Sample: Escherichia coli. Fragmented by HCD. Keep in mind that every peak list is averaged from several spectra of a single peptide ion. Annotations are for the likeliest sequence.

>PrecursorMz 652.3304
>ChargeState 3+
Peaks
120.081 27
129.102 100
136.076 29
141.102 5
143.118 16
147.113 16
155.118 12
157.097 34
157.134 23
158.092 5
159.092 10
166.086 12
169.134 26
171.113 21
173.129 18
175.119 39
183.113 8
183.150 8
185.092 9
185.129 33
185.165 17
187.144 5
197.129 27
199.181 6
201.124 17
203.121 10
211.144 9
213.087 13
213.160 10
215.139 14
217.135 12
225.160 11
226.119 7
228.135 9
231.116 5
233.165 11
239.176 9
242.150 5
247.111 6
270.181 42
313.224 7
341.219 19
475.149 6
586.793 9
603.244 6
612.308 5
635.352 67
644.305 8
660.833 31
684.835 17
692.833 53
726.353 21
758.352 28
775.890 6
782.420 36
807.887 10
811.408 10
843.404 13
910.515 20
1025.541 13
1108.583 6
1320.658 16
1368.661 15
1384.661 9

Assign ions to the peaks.
175.12: y1 +R | 635.35: y5 | 782.42: y6 +F | 910.52: y7 +K | 1025.54: y8 +D | 586.79: y9++ +M(ox) | 644.31: y10++ +D | 1384.66: y11 +P | 692.83: y11++ | 758.35: y12++ +M | 807.89: y13++ +V | 843.40: y14++ +A | 157.10: b2 +GV | 270.18: b3 +L | 341.22: b4 +A | 158.09: y1-NH3 | 1108.58: y9-CH4SO | 612.31: y10-CH4SO++ | 1320.66: y11-CH4SO | 660.83: y11-CH4SO++ | 726.35: y12-CH4SO++ | 775.89: y13-CH4SO++ | 811.41: y14-CH4SO++ | 129.10: a2 | 313.22: a4 | 143.12: internal AV-CO | 157.13: internal LA-CO | 171.11: internal AV | 173.13: internal TV-CO | 183.11: internal TV-H2O | 185.09: internal PD-CO | 185.13: internal LA | 185.17: internal VL-CO | 201.12: internal TV | 203.12: internal VM-CO | 213.09: internal PD | 213.16: internal VL | 231.12: internal VM | 475.15: internal PDM(ox)D | 603.24: internal PDM(ox)DK | 120.08: imm F | 136.08: imm Y

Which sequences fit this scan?
GVLAVMPDM(ox)DKFPYTVR, 98%